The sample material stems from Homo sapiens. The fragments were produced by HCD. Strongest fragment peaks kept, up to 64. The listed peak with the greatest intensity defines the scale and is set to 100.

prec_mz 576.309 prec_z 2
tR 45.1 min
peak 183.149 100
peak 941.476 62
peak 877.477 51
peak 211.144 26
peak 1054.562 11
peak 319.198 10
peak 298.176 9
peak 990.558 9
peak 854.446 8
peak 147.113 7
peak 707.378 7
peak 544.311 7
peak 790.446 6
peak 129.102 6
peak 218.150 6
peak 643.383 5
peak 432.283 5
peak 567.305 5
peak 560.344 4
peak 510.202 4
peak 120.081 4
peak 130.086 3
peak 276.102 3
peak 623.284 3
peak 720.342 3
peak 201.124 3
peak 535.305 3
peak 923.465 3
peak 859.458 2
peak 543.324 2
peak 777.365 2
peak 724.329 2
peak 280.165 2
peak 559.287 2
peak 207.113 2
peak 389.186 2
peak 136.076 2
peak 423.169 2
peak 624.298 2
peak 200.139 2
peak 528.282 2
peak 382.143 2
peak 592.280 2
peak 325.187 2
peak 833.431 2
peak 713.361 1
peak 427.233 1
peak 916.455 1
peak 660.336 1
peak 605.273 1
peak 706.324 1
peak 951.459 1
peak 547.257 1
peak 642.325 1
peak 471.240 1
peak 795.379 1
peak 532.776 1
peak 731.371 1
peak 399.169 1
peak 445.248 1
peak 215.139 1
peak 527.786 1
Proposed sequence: PISFM[Oxidation]QLTAK
How sure: 99%
Modifications: oxidation on M5; Residues whose order the peaks leave open: none
Ion assignments: a2 = 183.149, y8 = 941.476, y8-CH4SO = 877.477, b2 = 211.144, y9 = 1054.562, y3 = 319.198, b3 = 298.176, y9-CH4SO = 990.558, y7 = 854.446, y1 = 147.113, y6 = 707.378, parent-CH4SO 2+ = 544.311, y7-CH4SO = 790.446, y1-H2O = 129.102, y2 = 218.150, y6-CH4SO = 643.383, y4 = 432.283, parent-H2O 2+ = 567.305, y5 = 560.344, internal SFM[Oxidation]Q = 510.202, immonium F = 120.081, y1-NH3 = 130.086, internal M[Oxidation]Q = 276.102, b6 = 720.342, y2-NH3 = 201.124, y8-H2O = 923.465, b3-H2O = 280.165, internal M[Oxidation]QL = 389.186, internal FM[Oxidation]Q = 423.169, y2-H2O = 200.139, b5-CH4SO = 528.282, internal SFM[Oxidation] = 382.143, b5 = 592.280, b7 = 833.431, b4-H2O = 427.233, b8-H2O = 916.455, y8 2+ = 471.240, b4 = 445.248, internal LT = 215.139, y9 2+ = 527.786